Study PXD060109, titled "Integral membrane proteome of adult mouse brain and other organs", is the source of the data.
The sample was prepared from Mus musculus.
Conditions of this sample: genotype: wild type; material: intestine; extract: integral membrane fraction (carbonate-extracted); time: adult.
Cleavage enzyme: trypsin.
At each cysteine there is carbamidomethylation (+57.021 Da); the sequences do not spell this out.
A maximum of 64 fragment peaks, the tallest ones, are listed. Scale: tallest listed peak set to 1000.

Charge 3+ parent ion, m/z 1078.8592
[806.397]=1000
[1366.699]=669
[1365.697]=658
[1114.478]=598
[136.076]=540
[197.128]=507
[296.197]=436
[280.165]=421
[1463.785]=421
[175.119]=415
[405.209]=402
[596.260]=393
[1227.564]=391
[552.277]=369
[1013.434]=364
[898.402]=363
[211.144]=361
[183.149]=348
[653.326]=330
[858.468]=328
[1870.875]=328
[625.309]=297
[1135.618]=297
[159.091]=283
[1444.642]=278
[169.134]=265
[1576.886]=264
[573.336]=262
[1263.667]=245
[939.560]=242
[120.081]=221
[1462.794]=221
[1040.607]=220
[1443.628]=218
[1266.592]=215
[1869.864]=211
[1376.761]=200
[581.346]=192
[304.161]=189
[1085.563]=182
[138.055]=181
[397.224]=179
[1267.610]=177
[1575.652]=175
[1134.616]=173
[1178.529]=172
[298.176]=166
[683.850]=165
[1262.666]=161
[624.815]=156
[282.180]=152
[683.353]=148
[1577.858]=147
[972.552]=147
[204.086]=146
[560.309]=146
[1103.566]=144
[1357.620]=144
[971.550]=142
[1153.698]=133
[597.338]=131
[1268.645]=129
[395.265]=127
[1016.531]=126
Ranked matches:
  HCGQLPIPLSYVPVVMSELTDNMTFTER 99%
Calculated monoisotopic mass: 3233.5559 Da | Taxon: Mus musculus | Neutral mass: 3233.556 Da | Stretches of unproven order: H1-L5, P6-I7, P8-L9, Y11-V12, P13-M16, S17-E18, N22-M23
Peak annotations: 806.397 = b7; 1366.699 = b12 isotope; 1365.697 = b12; 1114.478 = y9; 136.076 = Imm-Y; 197.128 = int. VP; 296.197 = int. VPV; 280.165 = int. PLS-H2O; 175.119 = y1; 405.209 = y3; 596.260 = b5; 1227.564 = y10; 552.277 = y4; 1013.434 = y8; 898.402 = y7; 211.144 = int. LP; 183.149 = int. LP-CO; 653.326 = y5; 1870.875 = y16 isotope; 625.309 = b11-NH3^2; 1444.642 = y12 isotope; 169.134 = int. VP-CO; 120.081 = Imm-F; 1443.628 = y12; 1869.864 = y16; 304.161 = y2; 1085.563 = b10-H2O; 298.176 = int. PLS; 683.850 = b12^2 isotope; 624.815 = b11-H2O^2; 683.353 = b12^2; 560.309 = int. PLSYV; 1103.566 = b10; 395.265 = int. VPVV; 1016.531 = b9